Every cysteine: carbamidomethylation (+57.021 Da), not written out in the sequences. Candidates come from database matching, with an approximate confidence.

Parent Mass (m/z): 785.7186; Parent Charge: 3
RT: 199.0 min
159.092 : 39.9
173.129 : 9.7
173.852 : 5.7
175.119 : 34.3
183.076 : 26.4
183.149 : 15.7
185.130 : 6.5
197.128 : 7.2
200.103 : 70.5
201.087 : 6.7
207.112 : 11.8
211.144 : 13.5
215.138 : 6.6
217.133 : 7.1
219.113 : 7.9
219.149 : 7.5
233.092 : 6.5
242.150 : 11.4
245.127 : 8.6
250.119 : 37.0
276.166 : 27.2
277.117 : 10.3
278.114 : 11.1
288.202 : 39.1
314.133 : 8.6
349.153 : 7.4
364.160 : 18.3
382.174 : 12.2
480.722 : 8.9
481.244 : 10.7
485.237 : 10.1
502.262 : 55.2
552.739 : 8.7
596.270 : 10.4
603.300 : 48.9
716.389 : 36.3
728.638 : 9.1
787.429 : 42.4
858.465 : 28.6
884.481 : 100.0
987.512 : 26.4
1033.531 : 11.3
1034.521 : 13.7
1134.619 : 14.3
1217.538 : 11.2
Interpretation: FSFVDPTDLQAFEAALTPETR, probability 99%
PTMs: none
Cleavages seen: 10 of 20
Protein match: Probable cystathionine gamma-lyase (PA0400, Q9I6A0)
Residues: 129-149
Protein's organism: Pseudomonas aeruginosa
Neutral mass: 2354.134 Da
Order not fixed by the main ion series: F1-F3, P6-F12, L16-T17, P18-E19
Peak labels:
* 200.103 = int(QA)
* 502.262 = y4
* 787.429 = y7
* 716.389 = y6
* 175.119 = y1
* 858.465 = y8
* 276.166 = y2
* 183.076 = int(EA-H2O)
* 987.512 = y9
* 364.160 = b3-H2O
* 382.174 = b3
* 207.112 = a2
* 242.150 = int(LQ)
* 481.244 = b4
* 596.270 = b5
* 277.117 = int(FE)
* 485.237 = y4-NH3
* 314.133 = int(DPT)
* 219.113 = int(AF)
* 197.128 = int(LT-H2O)
* 201.087 = int(EA)
* 215.138 = int(LT)
* 185.130 = int(AL)

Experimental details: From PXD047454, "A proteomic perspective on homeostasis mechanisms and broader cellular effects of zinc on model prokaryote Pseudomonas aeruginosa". The sample was sourced from Pseudomonas aeruginosa PAO1. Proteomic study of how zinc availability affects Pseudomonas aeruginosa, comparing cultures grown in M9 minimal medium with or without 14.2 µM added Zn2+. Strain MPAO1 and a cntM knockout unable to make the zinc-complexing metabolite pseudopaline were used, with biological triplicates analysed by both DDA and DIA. Sample details: material: cells; medium: M9 minimal medium; time: 16 h (mid-log phase). The digest was prepared with trypsin. Instrument of acquisition: Q Exactive.